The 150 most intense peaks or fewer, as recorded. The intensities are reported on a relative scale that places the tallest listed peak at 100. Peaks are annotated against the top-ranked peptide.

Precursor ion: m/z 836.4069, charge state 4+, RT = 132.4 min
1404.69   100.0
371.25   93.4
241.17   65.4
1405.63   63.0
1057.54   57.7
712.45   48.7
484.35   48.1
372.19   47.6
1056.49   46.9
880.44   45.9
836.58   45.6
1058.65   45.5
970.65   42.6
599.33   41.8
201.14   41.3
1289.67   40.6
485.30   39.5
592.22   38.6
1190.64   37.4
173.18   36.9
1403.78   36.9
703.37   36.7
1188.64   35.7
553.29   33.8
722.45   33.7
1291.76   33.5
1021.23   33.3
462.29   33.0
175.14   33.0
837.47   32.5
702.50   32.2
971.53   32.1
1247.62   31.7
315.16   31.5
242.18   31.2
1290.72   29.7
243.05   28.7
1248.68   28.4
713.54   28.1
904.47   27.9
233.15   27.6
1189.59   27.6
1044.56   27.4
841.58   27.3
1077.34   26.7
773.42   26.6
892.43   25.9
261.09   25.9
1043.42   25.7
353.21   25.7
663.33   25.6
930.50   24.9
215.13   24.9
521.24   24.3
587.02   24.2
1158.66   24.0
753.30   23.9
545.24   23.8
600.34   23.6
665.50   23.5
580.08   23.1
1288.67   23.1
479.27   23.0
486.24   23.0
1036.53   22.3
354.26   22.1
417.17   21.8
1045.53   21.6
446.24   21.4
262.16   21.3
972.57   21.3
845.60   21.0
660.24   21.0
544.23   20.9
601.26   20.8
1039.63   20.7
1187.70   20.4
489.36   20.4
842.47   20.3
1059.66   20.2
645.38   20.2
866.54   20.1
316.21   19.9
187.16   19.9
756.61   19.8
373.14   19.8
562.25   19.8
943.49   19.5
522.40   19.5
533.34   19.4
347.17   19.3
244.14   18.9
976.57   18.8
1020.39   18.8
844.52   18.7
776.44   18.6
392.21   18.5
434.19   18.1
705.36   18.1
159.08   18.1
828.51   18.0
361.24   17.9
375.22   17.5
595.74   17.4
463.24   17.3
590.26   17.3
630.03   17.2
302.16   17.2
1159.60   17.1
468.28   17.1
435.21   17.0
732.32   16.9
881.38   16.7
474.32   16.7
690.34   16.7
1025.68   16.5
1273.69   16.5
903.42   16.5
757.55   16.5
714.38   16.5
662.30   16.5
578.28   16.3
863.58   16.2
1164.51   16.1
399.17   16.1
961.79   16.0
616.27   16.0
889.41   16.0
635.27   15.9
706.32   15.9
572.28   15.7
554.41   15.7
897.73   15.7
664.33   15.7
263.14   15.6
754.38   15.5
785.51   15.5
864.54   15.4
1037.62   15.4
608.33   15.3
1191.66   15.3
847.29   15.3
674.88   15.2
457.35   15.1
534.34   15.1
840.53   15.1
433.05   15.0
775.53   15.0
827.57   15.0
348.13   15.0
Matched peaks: 347.17 y3 +AEK, 446.24 y4 +V, 722.45 y6 +YL, 880.44 y8 +SA, 1190.64 y10 +FY, 1247.62 y11 +G, 1403.78 y13 +GV, 702.50 y13(2+), 392.21 b3 +(ac)-AFM, 521.24 b4 +E, 592.22 b5 +A, 705.36 b6 +L, 904.47 b8 +QA, 970.65 b18(2+), 943.49 b9-H2O, 233.15 a2, 881.38 y8 iso1, 1248.68 y11 iso1
Top candidate: (ac)-AFMEALQAGADISM(ox)IGQFGVGFYSAYLVAEK (confidence 0.35)
Neutral mass: 3341.598 Da

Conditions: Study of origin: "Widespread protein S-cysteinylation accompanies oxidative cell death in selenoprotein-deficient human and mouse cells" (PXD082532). The study's record names Homo sapiens and Mus musculus. The study asks whether disrupting selenocysteine metabolism upstream of GPX4 drives oxidative cell death, measuring protein S-cysteinylation. PSTK-knockout human HT-1080 cells and Txnrd1-knockout mouse Pfa1 cells were treated with or without buthionine sulfoximine to deplete glutathione, in the presence of liproxstatin-1, and cysteinylated, NEM-capped and unmodified cysteines were quantified in the same run. Conditions of this sample: extract: in-gel tryptic digest. Digestion of the proteins employed trypsin. Fragment spectra were generated by HCD and measured on Orbitrap Fusion Lumos. The fragment scans are low resolution (about ±0.5 m/z).